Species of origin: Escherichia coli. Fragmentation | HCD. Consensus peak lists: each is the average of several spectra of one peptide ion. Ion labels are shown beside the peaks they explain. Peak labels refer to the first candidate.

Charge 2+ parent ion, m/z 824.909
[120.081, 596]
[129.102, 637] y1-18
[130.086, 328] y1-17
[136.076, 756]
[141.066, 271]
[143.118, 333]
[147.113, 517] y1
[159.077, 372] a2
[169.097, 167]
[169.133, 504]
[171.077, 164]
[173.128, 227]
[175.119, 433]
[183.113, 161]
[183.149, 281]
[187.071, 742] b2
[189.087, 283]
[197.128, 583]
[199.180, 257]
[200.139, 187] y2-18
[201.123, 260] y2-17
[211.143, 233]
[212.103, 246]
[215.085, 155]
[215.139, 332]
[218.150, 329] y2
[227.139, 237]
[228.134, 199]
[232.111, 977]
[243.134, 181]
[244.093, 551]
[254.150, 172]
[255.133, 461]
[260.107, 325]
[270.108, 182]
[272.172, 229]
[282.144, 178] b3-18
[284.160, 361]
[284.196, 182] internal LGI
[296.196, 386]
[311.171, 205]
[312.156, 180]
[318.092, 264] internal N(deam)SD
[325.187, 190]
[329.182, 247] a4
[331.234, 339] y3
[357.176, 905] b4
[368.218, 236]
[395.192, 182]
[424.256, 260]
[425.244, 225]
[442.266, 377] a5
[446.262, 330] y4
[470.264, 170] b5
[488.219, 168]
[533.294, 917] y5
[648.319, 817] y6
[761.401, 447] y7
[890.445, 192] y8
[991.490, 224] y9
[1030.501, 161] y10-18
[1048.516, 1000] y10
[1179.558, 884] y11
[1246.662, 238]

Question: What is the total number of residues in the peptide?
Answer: It contains 16 residues.

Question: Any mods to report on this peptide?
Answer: Yes. Present: deamidation on N11.

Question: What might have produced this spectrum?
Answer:
- GELGIMGTELN(deam)SDLAK	99%

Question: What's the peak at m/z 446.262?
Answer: The ion y4 accounts for m/z 446.262: the last 4 residues (DLAK), charge 1+.

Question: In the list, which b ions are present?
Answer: b2, b4 and b5.

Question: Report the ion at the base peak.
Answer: Peak m/z 1048.516 -> y10: the last 10 residues (GTELNSDLAK), charge 1+.